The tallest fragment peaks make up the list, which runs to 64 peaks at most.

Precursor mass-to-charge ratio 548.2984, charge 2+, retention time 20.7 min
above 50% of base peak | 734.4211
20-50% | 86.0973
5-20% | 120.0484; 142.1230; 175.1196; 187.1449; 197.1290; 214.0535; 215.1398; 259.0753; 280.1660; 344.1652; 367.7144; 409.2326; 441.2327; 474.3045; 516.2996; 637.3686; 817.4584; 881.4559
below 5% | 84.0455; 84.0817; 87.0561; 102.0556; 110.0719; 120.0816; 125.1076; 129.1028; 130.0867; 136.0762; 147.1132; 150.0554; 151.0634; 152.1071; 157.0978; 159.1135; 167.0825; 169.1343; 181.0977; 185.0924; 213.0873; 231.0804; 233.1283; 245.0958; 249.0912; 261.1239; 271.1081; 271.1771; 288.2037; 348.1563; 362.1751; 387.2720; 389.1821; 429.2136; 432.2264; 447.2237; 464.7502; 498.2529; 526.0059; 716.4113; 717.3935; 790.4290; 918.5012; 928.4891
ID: LTM(ox)PYSVIR (99%)
Modified residues: oxidation on M3
Formula: C49H82N12O14S
Mass error: +2.6 ppm
Share of listed intensity explained: 74%
Backbone bonds with an ion: 7 of 8
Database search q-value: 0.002
Cleavage: one end was not made by the enzyme
Assigned peaks: immonium L/I 86.0973 | immonium Y 136.0762 | y1 175.1196 | a2 187.1449 | b2-H2O 197.1290 | b2 215.1398 | TM(ox)-H2O internal 231.0804 | PY-CO internal 233.1283 | M(ox)P internal 245.0958 | TM(ox) internal 249.0912 | PY internal 261.1239 | y2-NH3 271.1771 | y2 288.2037 | b3-H2O 344.1652 | PYS internal 348.1563 | b3 362.1751 | y6^2+ 367.7144 | y3 387.2720 | y7-CH4SO^2+ 409.2326 | y7-H2O^2+ 432.2264 | y7^2+ 441.2327 | PYSV internal 447.2237 | y4 474.3045 | p-CH4SO^2+ 516.2996 | y5 637.3686 | y6-H2O 716.4113 | y6-NH3 717.3935 | y6 734.4211 | y7-CH4SO 817.4584 | y7 881.4559 | y8-CH4SO 918.5012

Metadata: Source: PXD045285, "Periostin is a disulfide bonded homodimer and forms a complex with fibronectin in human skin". organism=Homo sapiens. Experimental condition: material: pulmonary fibroblasts; fraction: gel band 2; extract: silver-stained gel band, in-gel tryptic digest. Protein cleavage by trypsin. The fragmentation method was HCD, and the measurements were made on Orbitrap Eclipse.